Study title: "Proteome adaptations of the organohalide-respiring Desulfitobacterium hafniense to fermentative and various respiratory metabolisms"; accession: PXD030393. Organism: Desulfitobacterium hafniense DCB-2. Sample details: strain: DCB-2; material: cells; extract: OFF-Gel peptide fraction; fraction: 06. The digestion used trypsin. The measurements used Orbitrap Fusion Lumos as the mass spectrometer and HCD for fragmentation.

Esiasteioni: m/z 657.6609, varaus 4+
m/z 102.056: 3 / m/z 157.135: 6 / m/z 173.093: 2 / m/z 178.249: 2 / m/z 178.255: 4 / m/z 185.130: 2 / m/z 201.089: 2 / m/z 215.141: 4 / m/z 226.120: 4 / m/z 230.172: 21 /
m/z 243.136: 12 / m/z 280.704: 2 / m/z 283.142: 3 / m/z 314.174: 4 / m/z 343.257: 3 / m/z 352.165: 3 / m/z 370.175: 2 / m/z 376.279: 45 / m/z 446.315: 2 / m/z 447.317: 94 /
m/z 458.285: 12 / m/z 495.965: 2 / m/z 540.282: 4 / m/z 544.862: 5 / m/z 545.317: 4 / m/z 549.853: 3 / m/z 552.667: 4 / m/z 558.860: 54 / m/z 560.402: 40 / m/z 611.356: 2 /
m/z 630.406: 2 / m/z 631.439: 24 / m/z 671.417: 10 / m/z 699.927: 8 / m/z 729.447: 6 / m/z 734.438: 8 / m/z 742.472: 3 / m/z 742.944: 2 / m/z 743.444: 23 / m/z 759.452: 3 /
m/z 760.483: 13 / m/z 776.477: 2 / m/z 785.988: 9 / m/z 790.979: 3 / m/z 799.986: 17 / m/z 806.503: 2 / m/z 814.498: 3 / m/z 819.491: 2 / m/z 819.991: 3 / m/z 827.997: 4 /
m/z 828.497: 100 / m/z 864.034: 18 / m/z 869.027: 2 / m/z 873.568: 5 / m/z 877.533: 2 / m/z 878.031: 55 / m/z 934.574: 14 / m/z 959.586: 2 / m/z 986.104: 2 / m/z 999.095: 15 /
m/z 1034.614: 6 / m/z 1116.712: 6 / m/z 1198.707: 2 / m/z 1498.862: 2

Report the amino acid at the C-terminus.
K, lysine.

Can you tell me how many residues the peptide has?
Its length is 19 residues.

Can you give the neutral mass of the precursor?
That works out to 2626.614 Da: (m/z − 1.00728) × 4.

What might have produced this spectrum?
1. (tmt)-LDSLTK(tmt)PQGSLGVLEALAK(tmt) - firm

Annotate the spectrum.
immonium E at 102.056 | internal AL-28 at 157.135 | internal EA-28 at 173.093 | internal AL at 185.130 | internal EA at 201.089 | internal LT at 215.141 | internal PQ at 226.120 | cleaved tag at 230.172 | internal LE at 243.136 | y3(2+) at 280.704 | internal PQG at 283.142 | internal LEA at 314.174 | b1 at 343.257 | internal PQGS at 370.175 | y1 at 376.279 | y2 at 447.317 | b2 at 458.285 | internal PQGSLG at 540.282 | b3 at 545.317 | b6-18(2+) at 549.853 | b6(2+) at 558.860 | y3 at 560.402 | y4 at 631.439 | b8(2+) at 671.417 | b9(2+) at 699.927 | b10-18(2+) at 734.438 | y5-18 at 742.472 | b10(2+) at 743.444 | b5 at 759.452 | y5 at 760.483 | b11-18(2+) at 790.979 | b11(2+) at 799.986 | b12-18(2+) at 819.491 | b12-17(2+) at 819.991 | b12(2+) at 828.497 | b13-18(2+) at 869.027 | y6 at 873.568 | b13(2+) at 878.031 | b14(2+) at 934.574 | b15(2+) at 999.095 | b16(2+) at 1034.614 | b6 at 1116.712